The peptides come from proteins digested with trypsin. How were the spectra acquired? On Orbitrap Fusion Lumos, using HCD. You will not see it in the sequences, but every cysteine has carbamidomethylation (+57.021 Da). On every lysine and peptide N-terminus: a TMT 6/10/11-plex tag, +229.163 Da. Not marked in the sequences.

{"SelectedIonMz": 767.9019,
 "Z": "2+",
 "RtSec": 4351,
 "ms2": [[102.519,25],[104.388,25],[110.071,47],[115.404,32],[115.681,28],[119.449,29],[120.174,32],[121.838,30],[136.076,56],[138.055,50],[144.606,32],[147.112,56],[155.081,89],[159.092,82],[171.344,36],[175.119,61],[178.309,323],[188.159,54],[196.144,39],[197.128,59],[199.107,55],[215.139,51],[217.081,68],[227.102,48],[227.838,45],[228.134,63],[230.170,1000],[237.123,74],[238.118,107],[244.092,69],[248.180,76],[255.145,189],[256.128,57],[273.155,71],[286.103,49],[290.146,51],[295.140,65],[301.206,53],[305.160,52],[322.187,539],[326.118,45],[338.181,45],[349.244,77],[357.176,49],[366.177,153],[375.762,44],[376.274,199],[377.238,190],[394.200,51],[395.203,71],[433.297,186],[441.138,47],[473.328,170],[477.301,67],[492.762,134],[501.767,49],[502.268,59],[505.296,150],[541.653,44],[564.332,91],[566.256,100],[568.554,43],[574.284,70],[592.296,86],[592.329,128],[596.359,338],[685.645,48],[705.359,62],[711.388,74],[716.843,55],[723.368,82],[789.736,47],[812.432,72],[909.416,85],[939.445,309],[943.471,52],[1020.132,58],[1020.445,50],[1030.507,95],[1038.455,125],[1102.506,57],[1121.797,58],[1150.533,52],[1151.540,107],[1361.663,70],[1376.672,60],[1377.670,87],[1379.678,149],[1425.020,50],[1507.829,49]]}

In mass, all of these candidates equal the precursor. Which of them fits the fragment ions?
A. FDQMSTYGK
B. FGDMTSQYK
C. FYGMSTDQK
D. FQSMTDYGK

Candidate D.

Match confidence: very high
Peaks accounted for: tag ion (230.17), y3 (596.36), b6 (939.45), y1 (376.27), b1 (377.24), y2 (433.30), b2 (505.30), b3 (592.33), y7 (1030.51), a3 (564.33), b4 (723.37), a1 (349.24), y4 (711.39), y5 (812.43), a2 (477.30), b4-H2O (705.36), b7 (1102.51), imm Y (136.08), y6 (943.47)